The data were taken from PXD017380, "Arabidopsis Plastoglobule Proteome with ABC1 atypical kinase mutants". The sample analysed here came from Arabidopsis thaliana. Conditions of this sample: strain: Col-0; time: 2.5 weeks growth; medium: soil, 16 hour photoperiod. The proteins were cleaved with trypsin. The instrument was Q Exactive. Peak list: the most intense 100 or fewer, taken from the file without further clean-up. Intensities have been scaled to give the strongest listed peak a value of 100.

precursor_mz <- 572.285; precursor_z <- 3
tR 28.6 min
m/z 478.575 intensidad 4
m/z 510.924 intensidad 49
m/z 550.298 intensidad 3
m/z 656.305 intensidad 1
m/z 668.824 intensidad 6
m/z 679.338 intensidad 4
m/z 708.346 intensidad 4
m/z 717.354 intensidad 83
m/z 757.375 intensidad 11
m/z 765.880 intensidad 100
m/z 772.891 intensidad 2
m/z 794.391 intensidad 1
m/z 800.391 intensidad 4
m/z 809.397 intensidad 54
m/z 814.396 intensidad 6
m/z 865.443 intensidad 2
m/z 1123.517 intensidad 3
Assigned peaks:
- 550.298: y4
- 679.338: y5 +E
- 865.443: y7 +SV
- 1123.517: y9 +EE
- 668.824: y11(2+) +GR
- 717.354: y12(2+) +P
- 478.575: y12(3+)
- 765.880: y13(2+) +P
- 510.924: y13(3+)
- 809.397: y14(2+) +S
- 708.346: y12-H2O(2+)
- 757.375: y13-NH3(2+)
- 800.391: y14-H2O(2+)
Rank 1: PSPPGREESVEEFVR (0.99)
Modifications: none; Share of listed intensity explained: 97%; Neutral mass: 1713.833 Da; Residues whose order the peaks leave open: G5-R6, S9-V10, E12-R15